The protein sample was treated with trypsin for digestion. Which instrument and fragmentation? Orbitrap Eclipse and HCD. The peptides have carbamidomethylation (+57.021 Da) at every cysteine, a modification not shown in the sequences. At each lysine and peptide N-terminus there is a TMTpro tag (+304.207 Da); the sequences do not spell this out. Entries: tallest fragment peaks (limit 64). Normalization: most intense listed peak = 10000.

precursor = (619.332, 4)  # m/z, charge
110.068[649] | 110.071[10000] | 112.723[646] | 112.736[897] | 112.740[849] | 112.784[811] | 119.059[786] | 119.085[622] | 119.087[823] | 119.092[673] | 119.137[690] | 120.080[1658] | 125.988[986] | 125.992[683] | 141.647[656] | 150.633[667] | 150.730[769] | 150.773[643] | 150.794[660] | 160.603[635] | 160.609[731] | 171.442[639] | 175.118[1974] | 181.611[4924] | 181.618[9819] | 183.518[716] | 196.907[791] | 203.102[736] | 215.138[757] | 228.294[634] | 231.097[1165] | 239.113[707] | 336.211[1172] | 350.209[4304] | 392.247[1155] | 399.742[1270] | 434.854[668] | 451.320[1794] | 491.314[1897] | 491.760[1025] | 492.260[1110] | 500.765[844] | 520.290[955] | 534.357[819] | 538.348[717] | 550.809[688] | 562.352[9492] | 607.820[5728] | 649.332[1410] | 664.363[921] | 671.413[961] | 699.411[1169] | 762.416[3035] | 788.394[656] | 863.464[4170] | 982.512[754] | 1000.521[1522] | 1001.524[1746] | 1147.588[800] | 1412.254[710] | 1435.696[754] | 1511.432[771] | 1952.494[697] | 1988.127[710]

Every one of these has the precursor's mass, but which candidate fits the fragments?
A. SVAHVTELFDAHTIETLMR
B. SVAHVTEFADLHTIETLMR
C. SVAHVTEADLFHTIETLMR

C = SVAHVTEADLFHTIETLMR. Matching the b and y ions to the spectrum gives 14 for A, 14 for B and 17 for C.

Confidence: 99%
Peak annotations: 110.07 (imm(H)) | 562.35 (b(3)+) | 607.82 (b(9)++) | 350.21 (b(4)++) | 863.46 (y(7)+) | 762.42 (y(6)+) | 175.12 (y(1)+) | 491.31 (b(2)+) | 1001.52 (y(8)+ isotope) | 120.08 (imm(F)) | 1000.52 (y(8)+) | 649.33 (y(5)+) | 399.74 (b(5)++) | 699.41 (b(4)+) | 231.10 (internal TE) | 392.25 (b(1)+) | 492.26 (y(8)-H2O++ isotope) | 491.76 (y(8)-H2O++) | 671.41 (a(4)+) | 520.29 (y(4)+) | 664.36 (b(10)++) | 500.77 (y(8)++) | 534.36 (a(3)+) | 1147.59 (y(9)+) | 215.14 (internal TI) | 982.51 (y(8)-H2O+) | 203.10 (internal TE-CO) | 239.11 (internal HT) | 788.39 (y(13)++)